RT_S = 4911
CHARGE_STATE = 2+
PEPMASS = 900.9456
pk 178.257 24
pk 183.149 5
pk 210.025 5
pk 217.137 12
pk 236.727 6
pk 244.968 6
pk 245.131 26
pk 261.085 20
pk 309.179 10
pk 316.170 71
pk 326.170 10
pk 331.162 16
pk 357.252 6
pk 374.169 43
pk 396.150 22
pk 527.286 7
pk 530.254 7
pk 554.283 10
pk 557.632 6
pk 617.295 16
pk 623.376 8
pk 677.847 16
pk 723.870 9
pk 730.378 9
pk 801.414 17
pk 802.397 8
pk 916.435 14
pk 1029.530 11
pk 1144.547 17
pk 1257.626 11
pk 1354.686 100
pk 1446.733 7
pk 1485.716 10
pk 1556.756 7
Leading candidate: MLAMPLDLDALSPEER [0.99]
Molecular formula: C77H129N19O26S2; Explained intensity: 63%; Cleavages seen: 11 of 15; From protein: Large ribosomal subunit protein mL55 (Mrpl55, Q9CZ83); Position in protein: 73-88
Assigned peaks: 530.254 y(4), 617.295 y(5), 730.378 y(6), 801.414 y(7), 916.435 y(8), 1029.530 y(9), 1144.547 y(10), 1257.626 y(11), 1354.686 y(12), 677.847 y(12)^2+, 1485.716 y(13), 1556.756 y(14), 245.131 b(2), 316.170 b(3), 217.137 a(2), 326.170 internal-PLD, 554.283 internal-PLDLD

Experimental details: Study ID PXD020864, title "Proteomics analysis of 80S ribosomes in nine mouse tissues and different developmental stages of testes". Material from Mus musculus was analysed. The sample: material: kidney; time: adult; extract: 80S ribosome (monosome) proteins. Proteins were cut into peptides with trypsin. Spectra from Orbitrap Fusion Lumos, fragmentation method HCD.